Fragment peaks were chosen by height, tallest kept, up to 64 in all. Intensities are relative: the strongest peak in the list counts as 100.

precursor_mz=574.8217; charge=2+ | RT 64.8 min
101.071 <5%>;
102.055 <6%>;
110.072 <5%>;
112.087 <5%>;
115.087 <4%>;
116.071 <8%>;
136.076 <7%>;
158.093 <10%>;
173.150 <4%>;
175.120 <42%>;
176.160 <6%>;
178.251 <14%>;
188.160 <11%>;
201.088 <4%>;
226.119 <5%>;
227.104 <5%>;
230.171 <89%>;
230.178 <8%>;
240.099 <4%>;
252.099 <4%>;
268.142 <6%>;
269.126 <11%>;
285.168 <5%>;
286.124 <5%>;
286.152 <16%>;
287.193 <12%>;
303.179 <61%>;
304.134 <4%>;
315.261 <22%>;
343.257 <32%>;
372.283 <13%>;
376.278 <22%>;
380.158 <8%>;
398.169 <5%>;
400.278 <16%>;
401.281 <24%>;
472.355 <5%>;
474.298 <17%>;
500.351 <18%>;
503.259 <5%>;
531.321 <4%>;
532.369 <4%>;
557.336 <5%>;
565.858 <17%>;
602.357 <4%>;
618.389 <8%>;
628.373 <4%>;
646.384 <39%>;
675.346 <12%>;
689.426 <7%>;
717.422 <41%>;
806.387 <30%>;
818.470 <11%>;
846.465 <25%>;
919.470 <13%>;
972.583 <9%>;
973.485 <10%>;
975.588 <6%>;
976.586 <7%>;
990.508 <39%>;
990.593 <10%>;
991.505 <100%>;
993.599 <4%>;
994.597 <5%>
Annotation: y1 at 175.120; y2 at 303.179; y4 at 503.259; y6 at 675.346; y7 at 806.387; b1 at 343.257; b2 at 474.298; b4 at 646.384; b5 at 717.422; b6 at 846.465; y1-NH3 at 158.093; y2-H2O at 285.168; y2-NH3 at 286.152; b3-H2O at 557.336; b4-H2O at 628.373; a1 at 315.261; a4 at 618.389; a5 at 689.426; a6 at 818.470; int MTA-H2O at 286.124; int MTA at 304.134; imm Q at 101.071; imm E at 102.055; imm R-NH3 at 112.087; cleaved tag at 230.171
Call: [TMT6plex]-LMTAAEQR (prob. 0.99)
Modified residues: a TMT 6/10/11-plex tag on the N-terminus
Elemental formula: C45[13C]4H86N13[15N]O15S
Precursor error: +5.8 ppm
Bond coverage: 6 of 7
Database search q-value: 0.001
Source protein: Trigger factor 1 (tig1, Q24SJ8)
Taxon: Desulfitobacterium hafniense
Residues whose order the peaks leave open: T3-A4

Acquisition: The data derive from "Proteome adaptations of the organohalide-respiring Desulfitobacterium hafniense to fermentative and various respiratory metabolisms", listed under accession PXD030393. In terms of species, the sample is from Desulfitobacterium hafniense DCB-2. Experimental condition: strain: DCB-2; material: cells; extract: OFF-Gel peptide fraction; fraction: 06. The proteins were cleaved with trypsin. The spectra come from Orbitrap Fusion Lumos, and fragmentation was by HCD.